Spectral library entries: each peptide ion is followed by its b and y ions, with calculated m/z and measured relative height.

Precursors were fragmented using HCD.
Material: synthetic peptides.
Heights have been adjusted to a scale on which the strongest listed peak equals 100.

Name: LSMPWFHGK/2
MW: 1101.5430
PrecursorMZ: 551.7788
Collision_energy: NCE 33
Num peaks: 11
147.113 11 y1
201.123 28 b2
204.134 8 y2
341.193 33 y3
386.200 43 y6^2
451.721 7 y7^2
488.262 24 y4
674.341 20 y5
771.394 100 y6
902.434 16 y7
989.466 19 y8

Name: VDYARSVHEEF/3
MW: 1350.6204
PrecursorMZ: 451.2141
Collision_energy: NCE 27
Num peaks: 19
166.086 12 y1
215.103 8 b2
295.129 2 y2
424.171 2 y3
452.220 1 y7^2
464.735 3 b8^2
487.738 6 y8^2
529.257 5 b9^2
561.230 5 y4
569.270 43 y9^2
593.778 6 b10^2
626.783 100 y10^2
660.299 1 y5
692.336 7 b6
747.331 1 y6
791.405 3 b7
903.432 1 y7
928.464 1 b8
974.469 1 y8

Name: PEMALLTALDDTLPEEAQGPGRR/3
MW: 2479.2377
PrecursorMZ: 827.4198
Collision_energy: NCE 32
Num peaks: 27
175.119 22 y1
227.103 88 b2
358.143 46 b3
371.209 6 y7^2
429.180 43 b4
435.731 5 y8^2
542.264 21 b5
548.778 12 y10^2
605.320 6 y11^2
655.348 10 b6
655.844 65 y12^2
713.358 56 y13^2
741.411 7 y7
756.396 5 b7
770.871 16 y14^2
827.413 92 y15^2
827.433 92 b8
862.932 47 y16^2
870.454 8 y8
913.456 100 y17^2
969.998 92 y18^2
1026.540 49 y19^2
1062.058 43 y20^2
1096.549 7 y10
1127.578 51 y21^2
1192.100 19 y22^2
1425.708 4 y13